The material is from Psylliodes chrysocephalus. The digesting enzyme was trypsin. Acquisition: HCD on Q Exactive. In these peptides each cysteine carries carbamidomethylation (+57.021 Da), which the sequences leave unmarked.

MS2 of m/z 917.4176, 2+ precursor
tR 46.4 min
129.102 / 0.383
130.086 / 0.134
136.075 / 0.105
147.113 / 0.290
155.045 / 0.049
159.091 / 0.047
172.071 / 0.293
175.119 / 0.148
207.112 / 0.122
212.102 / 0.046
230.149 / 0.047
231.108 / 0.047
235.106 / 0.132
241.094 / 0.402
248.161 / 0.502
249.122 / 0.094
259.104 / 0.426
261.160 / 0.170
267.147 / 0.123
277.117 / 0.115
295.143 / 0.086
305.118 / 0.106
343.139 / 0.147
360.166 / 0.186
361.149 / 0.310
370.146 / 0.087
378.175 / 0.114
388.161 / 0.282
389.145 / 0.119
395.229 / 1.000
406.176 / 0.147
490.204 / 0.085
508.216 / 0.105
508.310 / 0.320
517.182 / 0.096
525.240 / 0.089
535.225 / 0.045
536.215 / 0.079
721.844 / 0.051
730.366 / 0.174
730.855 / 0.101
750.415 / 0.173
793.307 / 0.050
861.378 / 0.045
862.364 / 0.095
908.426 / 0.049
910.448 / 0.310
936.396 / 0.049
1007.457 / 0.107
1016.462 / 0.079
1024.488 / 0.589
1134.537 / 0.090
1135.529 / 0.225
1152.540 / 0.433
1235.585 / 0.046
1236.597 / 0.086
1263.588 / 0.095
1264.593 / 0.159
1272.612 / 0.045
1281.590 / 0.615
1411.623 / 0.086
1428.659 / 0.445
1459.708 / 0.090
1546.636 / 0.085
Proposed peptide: GNSFFEQNCNQIFTK, probability 99%
PTMs: only the fixed ones
Molecular formula: C80H116N22O26S
Monoisotopic mass: 1832.8152 Da
Precursor mass error: +3.0 ppm
Bond coverage: 12 of 14
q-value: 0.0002
Observed mass: 1832.821 Da
Residues the ladder does not order: G1-N2, N10-Q11
Fragment assignments: 147.113 y1 | 248.161 y2 | 395.229 y3 | 508.310 y4 | 750.415 y6 | 910.448 y7 | 1024.488 y8 | 1152.540 y9 | 1281.590 y10 | 1428.659 y11 | 172.071 b2 | 259.104 b3 | 406.176 b4 | 129.102 y1-H2O | 130.086 y1-NH3 | 230.149 y2-H2O | 1007.457 y8-NH3 | 1134.537 y9-H2O | 1135.529 y9-NH3 | 1263.588 y10-H2O | 1411.623 y11-NH3 | 155.045 b2-NH3 | 241.094 b3-H2O | 388.161 b4-H2O | 389.145 b4-NH3 | 535.225 b5-H2O | 536.215 b5-NH3 | 231.108 a3 | 378.175 a4 | 207.112 SF-CO internal | 235.106 SF internal | 249.122 FT internal | 261.160 IF internal | 267.147 FF-CO internal | 277.117 FE internal | 295.143 FF internal | 517.182 QNCN internal